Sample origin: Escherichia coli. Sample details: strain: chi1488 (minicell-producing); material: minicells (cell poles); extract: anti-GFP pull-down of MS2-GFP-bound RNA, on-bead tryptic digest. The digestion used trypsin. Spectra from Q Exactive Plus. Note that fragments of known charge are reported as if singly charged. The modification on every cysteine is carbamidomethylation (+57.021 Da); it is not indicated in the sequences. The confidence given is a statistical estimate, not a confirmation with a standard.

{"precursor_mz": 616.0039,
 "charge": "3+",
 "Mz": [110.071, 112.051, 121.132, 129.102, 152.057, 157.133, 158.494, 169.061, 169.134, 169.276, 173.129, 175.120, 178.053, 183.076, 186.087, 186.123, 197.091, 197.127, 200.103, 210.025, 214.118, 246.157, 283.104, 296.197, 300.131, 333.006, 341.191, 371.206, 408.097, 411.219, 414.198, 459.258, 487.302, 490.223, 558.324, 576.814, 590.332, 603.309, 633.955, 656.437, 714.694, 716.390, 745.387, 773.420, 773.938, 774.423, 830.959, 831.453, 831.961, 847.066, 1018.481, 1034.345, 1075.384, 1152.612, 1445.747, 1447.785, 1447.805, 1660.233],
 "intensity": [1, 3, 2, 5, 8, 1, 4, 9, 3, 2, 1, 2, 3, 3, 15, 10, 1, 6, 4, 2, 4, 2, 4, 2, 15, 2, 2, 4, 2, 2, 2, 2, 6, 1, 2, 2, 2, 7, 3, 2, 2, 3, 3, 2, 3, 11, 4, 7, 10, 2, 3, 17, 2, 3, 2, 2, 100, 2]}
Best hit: GQNVPVVFFNKEPSRK, 90%
PTMs: none | Theoretical neutral mass: 1844.9897 Da | Mass error: +0.1 ppm | Matched intensity: 64% | Backbone bonds with an ion: 5 of 15 | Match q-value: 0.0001 | Source protein: D-galactose/methyl-galactoside binding periplasmic protein MglB (mglB, P0AEE5) | Location: 105-120 | Measured neutral mass: 1844.990 Da | Order taken from the database: G1-Q2, P5-V7, F8-E12, P13-K16
Fragment matches:
y12: 1447.805
b3: 300.131
b2: 186.087
internal NV-CO: 186.123
y14++ iso2: 831.961
b2-NH3: 169.061
y14++ iso1: 831.453
internal VP: 197.127
y4: 487.302
y1-H2O: 129.102
internal NV: 214.118
b3-NH3: 283.104
y14++: 830.959
y13++: 773.938
internal VP-CO: 169.134
y9: 1152.612
y9++: 576.814
internal PVVFF: 590.332
internal VPV: 296.197
internal PSR: 341.191